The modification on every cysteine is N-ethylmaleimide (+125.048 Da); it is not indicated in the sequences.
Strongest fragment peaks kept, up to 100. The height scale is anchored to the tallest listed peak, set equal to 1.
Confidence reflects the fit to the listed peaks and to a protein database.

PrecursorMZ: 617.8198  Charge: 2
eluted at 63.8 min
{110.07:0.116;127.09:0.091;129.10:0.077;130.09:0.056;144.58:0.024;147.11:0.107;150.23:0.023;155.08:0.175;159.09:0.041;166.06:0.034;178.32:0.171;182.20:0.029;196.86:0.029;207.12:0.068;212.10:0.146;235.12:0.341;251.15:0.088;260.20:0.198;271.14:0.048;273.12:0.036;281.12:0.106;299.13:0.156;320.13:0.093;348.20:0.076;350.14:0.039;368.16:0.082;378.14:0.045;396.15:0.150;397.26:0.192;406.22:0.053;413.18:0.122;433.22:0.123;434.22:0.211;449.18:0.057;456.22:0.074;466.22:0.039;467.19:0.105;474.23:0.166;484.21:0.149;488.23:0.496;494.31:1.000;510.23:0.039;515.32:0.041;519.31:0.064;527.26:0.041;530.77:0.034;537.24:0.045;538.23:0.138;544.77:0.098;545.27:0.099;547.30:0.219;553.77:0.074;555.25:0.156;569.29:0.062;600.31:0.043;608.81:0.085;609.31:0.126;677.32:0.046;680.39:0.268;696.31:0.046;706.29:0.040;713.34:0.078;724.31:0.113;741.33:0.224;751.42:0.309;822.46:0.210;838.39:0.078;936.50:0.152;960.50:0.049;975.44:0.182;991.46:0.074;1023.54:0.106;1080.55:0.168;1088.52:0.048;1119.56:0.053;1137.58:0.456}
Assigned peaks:
mz,ion
147.11,y1
260.20,y2
397.26,y3
494.31,y4
680.39,y5
751.42,y6
822.46,y7
936.50,y8
1023.54,y9
1080.55,y10
1137.58,y11
569.29,y11²⁺
155.08,b2
212.10,b3
299.13,b4
413.18,b5
484.21,b6
555.25,b7
741.33,b8
838.39,b9
975.44,b10
488.23,b10²⁺
1088.52,b11
544.77,b11²⁺
129.10,y1-H2O
130.09,y1-NH3
281.12,b4-H2O
396.15,b5-NH3
467.19,b6-NH3
537.24,b7-H2O
538.23,b7-NH3
724.31,b8-NH3
127.09,a2
271.14,a4
456.22,a6
527.26,a7
713.34,a8
608.81,p-H2O²⁺
609.31,p-NH3²⁺
207.12,internal PH-CO
235.12,internal PH
251.15,internal HI
273.12,internal SNA
348.20,internal PHI
110.07,Imm-H
159.09,Imm-W
545.27,b11²⁺ isotope
Candidates, best first:
1) PGGSNAAWPHIK [99%]
PTMs: none
Molecular formula: C56H83N17O15
Share of listed intensity explained: 79%
Bonds covered: 11 of 11
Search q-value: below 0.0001
Measured neutral mass: 1233.625 Da
Order taken from the database: none

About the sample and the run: Species in the dataset: Yarrowia lipolytica and Rhodotorula toruloides. Sample details: strain: IFO0880; material: cells; method: label-free data-dependent acquisition, Orbitrap Fusion Lumos. Proteins were cut into peptides with trypsin. Fragmentation was carried out by HCD.